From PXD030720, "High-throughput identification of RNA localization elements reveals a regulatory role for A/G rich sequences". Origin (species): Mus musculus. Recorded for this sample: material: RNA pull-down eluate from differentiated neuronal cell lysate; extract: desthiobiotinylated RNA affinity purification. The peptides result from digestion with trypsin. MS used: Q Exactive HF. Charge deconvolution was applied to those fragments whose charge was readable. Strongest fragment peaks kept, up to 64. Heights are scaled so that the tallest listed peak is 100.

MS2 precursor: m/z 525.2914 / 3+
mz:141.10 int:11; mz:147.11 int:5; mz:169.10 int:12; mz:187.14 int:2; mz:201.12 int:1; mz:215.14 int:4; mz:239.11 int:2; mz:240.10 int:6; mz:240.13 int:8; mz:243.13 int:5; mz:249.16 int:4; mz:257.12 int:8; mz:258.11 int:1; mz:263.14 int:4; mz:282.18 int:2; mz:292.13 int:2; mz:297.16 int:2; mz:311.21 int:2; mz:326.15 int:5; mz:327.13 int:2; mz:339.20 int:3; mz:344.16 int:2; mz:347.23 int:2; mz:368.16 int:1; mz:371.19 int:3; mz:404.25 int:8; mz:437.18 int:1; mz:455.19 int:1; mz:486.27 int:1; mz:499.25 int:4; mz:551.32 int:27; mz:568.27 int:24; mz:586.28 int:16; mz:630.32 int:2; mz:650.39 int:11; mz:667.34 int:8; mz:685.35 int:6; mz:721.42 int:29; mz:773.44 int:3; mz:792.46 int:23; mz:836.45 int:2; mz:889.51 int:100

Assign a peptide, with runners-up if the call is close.
LEQQSVPAAVFGSLK
Conf.: firm, 99%

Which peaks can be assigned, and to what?
internal PA-CO: 141.10
y1: 147.11
internal PA: 169.10
internal SL: 201.12
a2: 215.14
internal EQ-H2O: 240.10
internal PAA: 240.13
b2: 243.13
internal QQ: 257.12
internal EQ: 258.11
internal FGS: 292.13
internal QQS-H2O: 326.15
internal VPAA: 339.20
internal QQS: 344.16
y3: 347.23
b3: 371.19
y4: 404.25
internal PAAVF: 486.27
b4: 499.25
y5: 551.32
b5-H2O: 568.27
b5: 586.28
y6: 650.39
b6-H2O: 667.34
b6: 685.35
y7: 721.42
y8: 792.46
y9: 889.51

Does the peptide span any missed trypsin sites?
None present.

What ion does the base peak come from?
The peak at m/z 889.51 comes from y9, that is, the last 9 residues (PAAVFGSLK), charge 1+.

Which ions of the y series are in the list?
y1, y3, y4, y5, y6, y7, y8 and y9.